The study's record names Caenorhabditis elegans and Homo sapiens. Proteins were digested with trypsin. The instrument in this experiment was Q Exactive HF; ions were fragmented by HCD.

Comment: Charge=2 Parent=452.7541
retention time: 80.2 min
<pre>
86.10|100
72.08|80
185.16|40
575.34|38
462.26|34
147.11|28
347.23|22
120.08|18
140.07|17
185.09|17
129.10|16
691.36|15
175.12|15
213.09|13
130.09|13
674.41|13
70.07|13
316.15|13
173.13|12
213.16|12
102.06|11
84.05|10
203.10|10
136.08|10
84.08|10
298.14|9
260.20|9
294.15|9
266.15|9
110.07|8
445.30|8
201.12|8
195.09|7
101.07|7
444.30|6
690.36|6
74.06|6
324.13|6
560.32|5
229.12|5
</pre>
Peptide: ETVLDSLK (confident, 99%)
Modified residues: none | Elemental formula: C39H69N9O15 | Source protein: Spectrin beta chain (sma-1, G5EFW3) | Protein positions: 2588-2595 | Protein's organism: Caenorhabditis elegans | Neutral mass: 903.494 Da
Ions assigned: {"Imm-V": 72.08, "Imm-T": 74.06, "Imm-E-H2O": 84.05, "Imm-K-NH3": 84.08, "Imm-L/I": 86.10, "a1+": 102.06, "y1-H2O+": 129.10, "y1-NH3+": 130.09, "y1+": 147.11, "internal-TV-CO": 173.13, "internal-VL-CO": 185.16, "internal-TV": 201.12, "a2+": 203.10, "b2-H2O+": 213.09, "internal-VL": 213.16, "internal-LD": 229.12, "y2+": 260.20, "internal-LDS-H2O": 298.14, "internal-LDS": 316.15, "y3+": 347.23, "y4+": 462.26, "y5+": 575.34, "y6+": 674.41}